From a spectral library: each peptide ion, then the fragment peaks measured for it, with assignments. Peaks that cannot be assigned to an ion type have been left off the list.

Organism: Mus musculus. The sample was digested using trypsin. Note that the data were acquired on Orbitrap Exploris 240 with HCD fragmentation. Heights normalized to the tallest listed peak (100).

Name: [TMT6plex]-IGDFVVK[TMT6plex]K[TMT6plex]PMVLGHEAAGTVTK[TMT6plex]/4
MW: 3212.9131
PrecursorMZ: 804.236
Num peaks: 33
110.07 67 imm(H)
120.08 20 imm(F)
230.17 100 cleaved tag
315.26 13 a1
328.17 6 internal PMV
343.25 23 b1
376.28 47 y1
477.32 41 y2
515.30 29 b3
576.39 19 y3
601.71 9 b10^3
634.37 8 a4
634.73 17 b11^3
662.37 6 b4
672.43 15 b12^3
677.44 16 y4
691.43 14 b13^3
734.46 57 y5
737.12 37 b14^3
780.14 61 b15^3
788.02 16 b8^2
799.73 10 precursor-H2O^4
799.98 21 precursor-NH3^4
800.23 14 precursor-NH3^4 iso1
827.49 13 b17^3
846.50 8 b18^3
876.53 49 y7
902.06 10 b10^2
951.60 12 b11^2
1005.58 22 y8
1008.14 12 b12^2
1036.65 17 b13^2
1199.66 8 y10
Certainty: confident